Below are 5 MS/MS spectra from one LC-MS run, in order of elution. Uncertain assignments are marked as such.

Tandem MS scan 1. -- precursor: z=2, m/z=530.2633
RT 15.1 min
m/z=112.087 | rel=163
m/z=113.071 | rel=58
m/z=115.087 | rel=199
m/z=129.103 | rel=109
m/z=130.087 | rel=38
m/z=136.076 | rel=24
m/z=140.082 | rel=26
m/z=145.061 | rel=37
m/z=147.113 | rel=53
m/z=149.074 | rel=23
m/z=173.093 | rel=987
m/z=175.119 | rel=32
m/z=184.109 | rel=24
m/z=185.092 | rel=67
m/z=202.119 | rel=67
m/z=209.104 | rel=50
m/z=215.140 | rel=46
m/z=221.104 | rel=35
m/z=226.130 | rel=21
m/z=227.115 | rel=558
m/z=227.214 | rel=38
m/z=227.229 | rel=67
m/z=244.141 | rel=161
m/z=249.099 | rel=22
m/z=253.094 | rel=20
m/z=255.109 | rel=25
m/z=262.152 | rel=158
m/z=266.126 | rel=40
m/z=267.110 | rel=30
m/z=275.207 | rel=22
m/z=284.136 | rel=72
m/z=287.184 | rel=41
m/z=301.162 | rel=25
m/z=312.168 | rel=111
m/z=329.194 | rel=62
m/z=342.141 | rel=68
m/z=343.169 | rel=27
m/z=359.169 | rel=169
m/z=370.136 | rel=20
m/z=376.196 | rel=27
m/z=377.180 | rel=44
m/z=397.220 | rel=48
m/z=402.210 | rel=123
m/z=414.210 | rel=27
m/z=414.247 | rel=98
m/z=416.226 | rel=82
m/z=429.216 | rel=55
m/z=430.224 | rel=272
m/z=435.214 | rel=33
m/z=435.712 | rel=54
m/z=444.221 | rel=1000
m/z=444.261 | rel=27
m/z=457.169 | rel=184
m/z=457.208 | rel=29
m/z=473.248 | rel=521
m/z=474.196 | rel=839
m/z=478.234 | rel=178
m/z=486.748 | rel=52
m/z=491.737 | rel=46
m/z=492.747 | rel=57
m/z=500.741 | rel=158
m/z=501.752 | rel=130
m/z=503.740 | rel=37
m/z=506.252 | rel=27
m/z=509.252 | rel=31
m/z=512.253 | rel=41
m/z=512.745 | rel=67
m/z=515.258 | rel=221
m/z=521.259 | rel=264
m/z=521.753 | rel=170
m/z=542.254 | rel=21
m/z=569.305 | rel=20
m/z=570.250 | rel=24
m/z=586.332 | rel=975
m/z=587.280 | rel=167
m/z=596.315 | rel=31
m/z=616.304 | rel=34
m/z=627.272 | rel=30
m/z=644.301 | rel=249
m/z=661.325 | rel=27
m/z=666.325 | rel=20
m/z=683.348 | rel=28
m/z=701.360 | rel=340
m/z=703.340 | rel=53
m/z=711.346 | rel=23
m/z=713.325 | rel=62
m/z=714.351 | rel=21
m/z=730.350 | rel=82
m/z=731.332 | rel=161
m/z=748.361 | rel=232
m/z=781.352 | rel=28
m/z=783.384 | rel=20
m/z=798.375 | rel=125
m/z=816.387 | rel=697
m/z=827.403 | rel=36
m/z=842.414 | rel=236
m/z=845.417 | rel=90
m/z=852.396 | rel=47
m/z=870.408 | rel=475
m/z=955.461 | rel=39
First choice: SVSAAGGGGSGPR, 0.80; alternatively other, 0.20
Observed mass: 1058.512 Da
Peaks accounted for: 175.12 [y1], 329.19 [y3], 416.23 [y4], 473.25 [y5], 486.75 [y12 2+], 587.28 [b8], 644.30 [b9], 731.33 [b10], 312.17 [y3-NH3], 955.46 [y12-NH3], 478.23 [y12-NH3 2+], 512.25 [b7-H2O], 713.33 [b10-H2O], 616.30 [a9], 703.34 [a10], 521.26 [prec-H2O 2+], 521.75 [prec-NH3 2+], 112.09 [imm. R-NH3]

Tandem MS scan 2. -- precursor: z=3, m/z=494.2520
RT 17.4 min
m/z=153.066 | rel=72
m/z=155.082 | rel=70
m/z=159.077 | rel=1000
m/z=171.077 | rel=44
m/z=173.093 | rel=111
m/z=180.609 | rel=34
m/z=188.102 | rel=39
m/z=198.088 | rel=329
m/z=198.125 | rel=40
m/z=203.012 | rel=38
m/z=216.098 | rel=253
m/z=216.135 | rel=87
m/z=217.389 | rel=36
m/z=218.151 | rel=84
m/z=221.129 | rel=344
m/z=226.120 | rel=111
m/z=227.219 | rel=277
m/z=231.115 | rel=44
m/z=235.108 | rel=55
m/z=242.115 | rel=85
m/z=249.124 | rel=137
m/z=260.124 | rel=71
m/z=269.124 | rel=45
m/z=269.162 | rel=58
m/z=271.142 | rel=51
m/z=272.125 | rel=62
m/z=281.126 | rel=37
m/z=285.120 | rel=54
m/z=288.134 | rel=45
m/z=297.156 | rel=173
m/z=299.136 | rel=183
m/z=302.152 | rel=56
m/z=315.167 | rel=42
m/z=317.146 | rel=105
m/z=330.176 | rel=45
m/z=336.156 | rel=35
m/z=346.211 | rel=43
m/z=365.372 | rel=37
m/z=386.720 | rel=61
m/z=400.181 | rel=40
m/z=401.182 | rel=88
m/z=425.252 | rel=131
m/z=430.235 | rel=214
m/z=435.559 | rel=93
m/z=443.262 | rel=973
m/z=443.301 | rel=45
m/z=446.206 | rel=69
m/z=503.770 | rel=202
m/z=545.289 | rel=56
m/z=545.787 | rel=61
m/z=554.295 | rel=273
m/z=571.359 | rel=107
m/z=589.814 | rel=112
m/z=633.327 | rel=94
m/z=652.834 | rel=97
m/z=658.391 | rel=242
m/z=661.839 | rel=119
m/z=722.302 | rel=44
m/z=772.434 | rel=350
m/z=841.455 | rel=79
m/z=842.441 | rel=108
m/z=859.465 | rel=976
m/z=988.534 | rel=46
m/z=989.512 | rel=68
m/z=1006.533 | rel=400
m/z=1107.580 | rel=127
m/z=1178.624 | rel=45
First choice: SAGSATFSNSKPGAAK, 0.99
Theoretical neutral mass: 1479.7318 Da; Mass error: +1.6 ppm; Source protein: Cullin-4B (cul4b, F8W428); Observed mass: 1479.734 Da; Residues whose order the peaks leave open: S1-A2, G13-A14, A15-K16
Peaks accounted for: 218.15 [y2], 346.21 [y4], 443.26 [y5], 571.36 [y6], 658.39 [y7], 772.43 [y8], 386.72 [y8 2+], 859.47 [y9], 430.24 [y9 2+], 1006.53 [y10], 503.77 [y10 2+], 1107.58 [y11], 554.30 [y11 2+], 1178.62 [y12], 589.81 [y12 2+], 633.33 [y13 2+], 661.84 [y14 2+], 159.08 [b2], 216.10 [b3], 841.46 [y9-H2O], 842.44 [y9-NH3], 989.51 [y10-NH3], 545.29 [y11-H2O 2+], 545.79 [y11-NH3 2+], 652.83 [y14-H2O 2+], 198.09 [b3-H2O], 285.12 [b4-H2O], 188.10 [a3], 155.08 [int. PG], 173.09 [int. AT], 198.13 [int. SK-H2O], 216.14 [int. SK], 221.13 [int. TF-CO], 226.12 [int. PGA], 231.12 [int. TF-H2O], 235.11 [int. FS], 242.12 [int. SAT-H2O], 249.12 [int. TF], 260.12 [int. SAT], 297.16 [int. PGAA], 317.15 [int. GSAT], 330.18 [int. NSK], 336.16 [int. TFS]

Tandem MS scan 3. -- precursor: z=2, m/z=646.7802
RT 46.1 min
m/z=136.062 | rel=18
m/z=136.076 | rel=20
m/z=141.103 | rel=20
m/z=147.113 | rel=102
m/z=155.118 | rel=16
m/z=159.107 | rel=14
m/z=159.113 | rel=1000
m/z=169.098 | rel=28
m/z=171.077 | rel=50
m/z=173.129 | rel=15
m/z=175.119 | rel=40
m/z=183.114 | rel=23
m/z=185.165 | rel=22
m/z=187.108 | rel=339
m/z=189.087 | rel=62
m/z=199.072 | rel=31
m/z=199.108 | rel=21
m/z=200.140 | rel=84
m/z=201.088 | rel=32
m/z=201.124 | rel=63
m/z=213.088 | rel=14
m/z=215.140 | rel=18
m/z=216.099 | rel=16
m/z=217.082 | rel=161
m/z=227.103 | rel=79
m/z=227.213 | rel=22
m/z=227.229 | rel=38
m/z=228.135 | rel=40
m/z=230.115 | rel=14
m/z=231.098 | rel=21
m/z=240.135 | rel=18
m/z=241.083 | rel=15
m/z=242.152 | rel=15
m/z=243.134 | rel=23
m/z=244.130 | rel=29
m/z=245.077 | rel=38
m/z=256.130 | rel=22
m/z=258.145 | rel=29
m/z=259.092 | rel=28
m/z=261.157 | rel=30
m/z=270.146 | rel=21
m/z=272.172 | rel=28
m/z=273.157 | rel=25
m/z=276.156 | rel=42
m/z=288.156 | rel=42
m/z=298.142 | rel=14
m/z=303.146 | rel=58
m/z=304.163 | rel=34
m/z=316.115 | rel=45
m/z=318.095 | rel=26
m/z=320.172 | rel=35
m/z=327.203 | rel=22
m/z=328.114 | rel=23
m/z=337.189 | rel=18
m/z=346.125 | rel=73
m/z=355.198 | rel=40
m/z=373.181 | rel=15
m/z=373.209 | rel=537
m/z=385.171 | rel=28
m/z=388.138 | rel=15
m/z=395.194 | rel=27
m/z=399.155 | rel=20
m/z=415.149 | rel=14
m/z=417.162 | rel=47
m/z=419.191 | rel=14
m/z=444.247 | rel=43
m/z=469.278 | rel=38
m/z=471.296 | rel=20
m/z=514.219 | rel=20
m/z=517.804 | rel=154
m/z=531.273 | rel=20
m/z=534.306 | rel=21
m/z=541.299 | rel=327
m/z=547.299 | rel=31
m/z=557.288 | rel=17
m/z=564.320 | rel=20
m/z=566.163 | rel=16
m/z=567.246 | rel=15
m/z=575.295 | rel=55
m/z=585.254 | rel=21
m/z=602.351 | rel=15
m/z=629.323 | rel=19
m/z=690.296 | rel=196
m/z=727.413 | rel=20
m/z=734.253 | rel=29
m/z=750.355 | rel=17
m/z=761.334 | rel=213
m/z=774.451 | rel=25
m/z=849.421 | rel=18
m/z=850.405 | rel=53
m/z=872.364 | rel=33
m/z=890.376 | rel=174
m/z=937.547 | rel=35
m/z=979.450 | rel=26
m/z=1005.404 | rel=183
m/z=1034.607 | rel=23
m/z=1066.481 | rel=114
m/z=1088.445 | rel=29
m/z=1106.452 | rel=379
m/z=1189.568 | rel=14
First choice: SVTDEAC[+45.9877]PAPEK, 0.90
Source protein: Protein NOXP20 isoform X1 (fam114a1, A0A8M3B814); Observed mass: 1291.546 Da
Peaks accounted for: 147.11 [y1], 276.16 [y2], 373.21 [y3], 444.25 [y4], 541.30 [y5], 690.30 [y6], 761.33 [y7], 890.38 [y8], 1005.40 [y9], 1106.45 [y10], 187.11 [b2], 288.16 [b3], 258.15 [y2-H2O], 355.20 [y3-H2O], 872.36 [y8-H2O], 1088.45 [y10-H2O], 169.10 [b2-H2O], 270.15 [b3-H2O], 385.17 [b4-H2O], 514.22 [b5-H2O], 585.25 [b6-H2O], 734.25 [b7-H2O], 159.11 [a2], 173.13 [int. VT-CO], 183.11 [int. VT-H2O], 189.09 [int. TD-CO], 199.07 [int. TD-H2O], 199.11 [int. PE-CO], 201.09 [int. EA], 201.12 [int. VT], 217.08 [int. TD], 227.10 [int. PE], 245.08 [int. DE], 298.14 [int. APE], 316.12 [int. DEA], 318.10 [int. AC[+45.9877]P], 328.11 [int. TDE-H2O], 346.13 [int. TDE], 395.19 [int. PAPE], 415.15 [int. C[+45.9877]PAP], 417.16 [int. TDEA]

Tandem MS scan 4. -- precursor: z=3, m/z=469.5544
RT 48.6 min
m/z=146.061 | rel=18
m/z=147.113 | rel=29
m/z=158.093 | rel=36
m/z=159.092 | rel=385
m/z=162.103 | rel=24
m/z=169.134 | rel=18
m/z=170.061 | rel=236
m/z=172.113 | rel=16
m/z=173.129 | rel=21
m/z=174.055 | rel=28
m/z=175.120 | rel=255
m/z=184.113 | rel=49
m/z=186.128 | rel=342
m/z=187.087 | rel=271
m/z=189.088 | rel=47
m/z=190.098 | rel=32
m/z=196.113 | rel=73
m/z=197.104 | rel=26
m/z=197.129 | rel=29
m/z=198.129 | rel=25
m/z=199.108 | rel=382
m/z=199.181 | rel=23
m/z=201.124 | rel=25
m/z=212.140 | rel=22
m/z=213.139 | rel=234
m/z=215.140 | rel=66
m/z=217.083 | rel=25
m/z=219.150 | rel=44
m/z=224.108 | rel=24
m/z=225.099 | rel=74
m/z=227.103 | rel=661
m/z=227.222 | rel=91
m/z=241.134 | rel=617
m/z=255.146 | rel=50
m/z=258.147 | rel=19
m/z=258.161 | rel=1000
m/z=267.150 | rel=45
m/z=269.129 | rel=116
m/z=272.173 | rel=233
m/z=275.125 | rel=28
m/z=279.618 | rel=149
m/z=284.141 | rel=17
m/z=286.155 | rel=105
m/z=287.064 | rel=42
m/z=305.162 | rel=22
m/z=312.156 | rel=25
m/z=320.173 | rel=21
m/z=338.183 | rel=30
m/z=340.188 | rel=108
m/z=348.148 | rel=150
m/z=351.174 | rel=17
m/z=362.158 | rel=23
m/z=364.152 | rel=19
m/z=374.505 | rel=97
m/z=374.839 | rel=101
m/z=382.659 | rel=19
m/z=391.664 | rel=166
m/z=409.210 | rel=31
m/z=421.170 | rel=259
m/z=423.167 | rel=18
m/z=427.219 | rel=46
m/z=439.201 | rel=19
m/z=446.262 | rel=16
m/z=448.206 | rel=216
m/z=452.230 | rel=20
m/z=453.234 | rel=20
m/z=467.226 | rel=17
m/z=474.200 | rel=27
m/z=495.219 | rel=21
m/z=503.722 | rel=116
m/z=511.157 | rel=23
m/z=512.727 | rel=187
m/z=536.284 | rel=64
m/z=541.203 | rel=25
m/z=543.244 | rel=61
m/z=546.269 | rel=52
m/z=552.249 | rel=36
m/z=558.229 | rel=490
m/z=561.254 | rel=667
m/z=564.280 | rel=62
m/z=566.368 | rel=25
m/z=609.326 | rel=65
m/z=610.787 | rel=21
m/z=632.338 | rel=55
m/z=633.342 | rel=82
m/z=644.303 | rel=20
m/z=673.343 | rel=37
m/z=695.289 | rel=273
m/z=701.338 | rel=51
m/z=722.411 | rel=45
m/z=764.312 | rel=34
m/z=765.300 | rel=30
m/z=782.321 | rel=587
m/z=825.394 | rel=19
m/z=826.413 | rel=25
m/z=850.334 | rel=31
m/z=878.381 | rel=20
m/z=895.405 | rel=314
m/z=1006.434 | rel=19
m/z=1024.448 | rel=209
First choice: WVPEISHHC[+45.9877]PR, 0.90
Source protein: Cell division control protein 42 homolog (cdc42l, Q7ZUQ1); Observed mass: 1405.641 Da
Peaks accounted for: 175.12 [y1], 272.17 [y2], 421.17 [y3], 558.23 [y4], 279.62 [y4 2+], 695.29 [y5], 348.15 [y5 2+], 782.32 [y6], 391.66 [y6 2+], 895.41 [y7], 448.21 [y7 2+], 1024.45 [y8], 512.73 [y8 2+], 561.25 [y9 2+], 374.51 [y9 3+], 610.79 [y10 2+], 286.16 [b2], 158.09 [y1-NH3], 255.15 [y2-NH3], 541.20 [y4-NH3], 764.31 [y6-H2O], 765.30 [y6-NH3], 382.66 [y6-H2O 2+], 878.38 [y7-NH3], 439.20 [y7-H2O 2+], 1006.43 [y8-H2O], 503.72 [y8-H2O 2+], 552.25 [y9-H2O 2+], 258.16 [a2], 169.13 [int. VP-CO], 173.13 [int. IS-CO], 197.10 [int. SH-CO], 197.13 [int. VP], 199.11 [int. PE-CO], 201.12 [int. IS], 225.10 [int. SH], 227.10 [int. PE], 275.13 [int. HH], 287.06 [int. HC[+45.9877]], 320.17 [int. ISH-H2O], 338.18 [int. ISH], 340.19 [int. PEI], 362.16 [int. SHH], 427.22 [int. PEIS], 467.23 [int. EISH], 511.16 [int. SHHC[+45.9877]], 564.28 [int. PEISH], 701.34 [int. PEISHH], 159.09 [imm. W], 374.84 [y9 3+ isotope]

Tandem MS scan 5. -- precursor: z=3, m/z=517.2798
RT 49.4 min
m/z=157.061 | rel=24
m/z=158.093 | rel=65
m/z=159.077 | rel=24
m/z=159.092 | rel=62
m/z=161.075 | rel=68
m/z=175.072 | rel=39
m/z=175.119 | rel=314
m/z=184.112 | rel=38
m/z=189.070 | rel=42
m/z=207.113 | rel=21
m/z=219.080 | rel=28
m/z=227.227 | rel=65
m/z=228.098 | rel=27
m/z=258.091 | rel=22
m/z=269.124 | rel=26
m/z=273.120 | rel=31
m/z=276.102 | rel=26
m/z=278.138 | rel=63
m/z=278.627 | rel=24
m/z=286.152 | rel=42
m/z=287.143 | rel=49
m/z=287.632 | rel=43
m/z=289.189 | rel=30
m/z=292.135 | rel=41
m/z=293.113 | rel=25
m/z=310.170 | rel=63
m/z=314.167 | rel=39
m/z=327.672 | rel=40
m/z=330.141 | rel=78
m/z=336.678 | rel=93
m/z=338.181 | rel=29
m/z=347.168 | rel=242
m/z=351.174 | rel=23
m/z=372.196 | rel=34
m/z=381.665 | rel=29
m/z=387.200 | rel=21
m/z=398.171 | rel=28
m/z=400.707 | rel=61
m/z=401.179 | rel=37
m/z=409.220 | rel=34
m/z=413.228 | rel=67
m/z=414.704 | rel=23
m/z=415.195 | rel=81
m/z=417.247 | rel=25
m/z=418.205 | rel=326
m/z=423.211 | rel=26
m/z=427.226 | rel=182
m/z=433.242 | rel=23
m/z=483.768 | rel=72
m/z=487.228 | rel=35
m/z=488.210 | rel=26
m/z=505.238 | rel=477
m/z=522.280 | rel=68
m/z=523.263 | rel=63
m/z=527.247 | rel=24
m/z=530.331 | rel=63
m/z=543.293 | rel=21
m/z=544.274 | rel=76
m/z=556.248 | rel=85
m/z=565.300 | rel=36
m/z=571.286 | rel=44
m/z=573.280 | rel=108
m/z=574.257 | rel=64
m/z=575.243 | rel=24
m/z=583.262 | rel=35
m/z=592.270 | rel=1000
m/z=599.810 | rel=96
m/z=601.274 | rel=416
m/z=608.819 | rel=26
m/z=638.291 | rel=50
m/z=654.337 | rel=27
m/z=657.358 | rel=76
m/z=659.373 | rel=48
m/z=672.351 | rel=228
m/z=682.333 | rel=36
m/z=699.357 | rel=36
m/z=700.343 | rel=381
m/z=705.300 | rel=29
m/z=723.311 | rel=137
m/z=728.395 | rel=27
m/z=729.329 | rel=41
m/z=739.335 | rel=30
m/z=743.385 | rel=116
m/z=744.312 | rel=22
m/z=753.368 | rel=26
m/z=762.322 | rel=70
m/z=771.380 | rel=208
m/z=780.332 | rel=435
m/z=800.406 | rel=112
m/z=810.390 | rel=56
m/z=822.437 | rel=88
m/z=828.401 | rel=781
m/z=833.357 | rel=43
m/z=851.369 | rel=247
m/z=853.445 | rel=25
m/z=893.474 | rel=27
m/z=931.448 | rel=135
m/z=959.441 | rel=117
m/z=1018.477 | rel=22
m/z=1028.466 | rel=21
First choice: KAESQLAYELQAAK, 0.90
Theoretical neutral mass: 1548.8148 Da; Mass error: +1.8 ppm; Source protein: Flotillin (flot2b, Q6PFT0); Observed mass: 1548.818 Da; Residues whose order the peaks leave open: K1-Q5, A12-K14
Peaks accounted for: 289.19 [y3], 417.25 [y4], 530.33 [y5], 659.37 [y6], 822.44 [y7], 893.47 [y8], 544.27 [b5], 657.36 [b6], 728.40 [b7], 527.25 [b5-NH3]
Probably co-isolated: RHEVPPHIYSITDNAYR/4 at m/z 517.76, with 175.12 [y1], 338.18 [y2], 409.22 [y3], 423.21 [b3], 522.28 [b4], 523.26 [y4], 638.29 [y5], 739.34 [y6], 853.45 [b7]

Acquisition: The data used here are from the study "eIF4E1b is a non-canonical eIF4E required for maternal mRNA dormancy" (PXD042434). The sample comes from Danio rerio. The digestion used trypsin. Peptides were fragmented with HCD.